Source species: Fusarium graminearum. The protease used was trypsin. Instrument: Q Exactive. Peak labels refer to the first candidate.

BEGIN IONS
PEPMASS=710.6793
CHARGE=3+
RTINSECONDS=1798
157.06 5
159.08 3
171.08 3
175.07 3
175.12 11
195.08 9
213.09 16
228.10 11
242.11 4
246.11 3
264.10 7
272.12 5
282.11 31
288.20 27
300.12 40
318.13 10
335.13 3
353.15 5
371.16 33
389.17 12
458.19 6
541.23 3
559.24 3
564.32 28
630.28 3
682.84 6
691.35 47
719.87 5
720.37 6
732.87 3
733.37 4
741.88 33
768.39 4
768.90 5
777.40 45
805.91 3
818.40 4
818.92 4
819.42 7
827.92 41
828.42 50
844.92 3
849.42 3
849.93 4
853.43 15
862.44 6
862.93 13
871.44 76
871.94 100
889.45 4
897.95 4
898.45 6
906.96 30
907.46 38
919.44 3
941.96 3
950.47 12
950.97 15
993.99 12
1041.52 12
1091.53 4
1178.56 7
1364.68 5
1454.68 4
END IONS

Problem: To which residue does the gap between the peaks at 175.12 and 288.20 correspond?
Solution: Peak-to-peak difference 113.08; matches leucine or isoleucine (L/I), residue mass 113.08.

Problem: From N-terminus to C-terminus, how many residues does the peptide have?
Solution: Length: 19 residues.

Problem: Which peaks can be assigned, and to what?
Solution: y1 = 175.12, y2 = 288.20, y4 = 564.32, y8 = 1041.52, y11 2+ = 691.35, y12 2+ = 741.88, y13 2+ = 777.40, y14 2+ = 827.92, y15 2+ = 871.44, y16 2+ = 906.96, y17 2+ = 950.47, y18 2+ = 993.99, b3 = 318.13, b4 = 389.17, y11-NH3 = 1364.68, y11-NH3 2+ = 682.84, y12-H2O 2+ = 732.87, y12-NH3 2+ = 733.37, y13-H2O 2+ = 768.39, y14-H2O 2+ = 818.92, y15-H2O 2+ = 862.44, y15-NH3 2+ = 862.93, y16-H2O 2+ = 897.95, y17-NH3 2+ = 941.96, b2-H2O = 213.09, b3-H2O = 300.12, b4-H2O = 371.16, b5-H2O = 458.19, b6-H2O = 559.24, b7-H2O = 630.28, internal SS-H2O = 157.06, internal SA = 159.08, internal SS = 175.07, internal SSA-H2O = 228.10, internal SSA = 246.11, y14-H2O 2+ M+1 = 819.42, y14 2+ M+1 = 828.42, y15 2+ M+1 = 871.94, y16-H2O 2+ M+1 = 898.45, y16 2+ M+1 = 907.46, y17 2+ M+1 = 950.97

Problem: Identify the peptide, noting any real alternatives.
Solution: (+42.01)-TSSASTATPSRPQHDFELR - 99%

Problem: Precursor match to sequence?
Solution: The calculated m/z comes out at 710.6785, for an error of +1.1 ppm.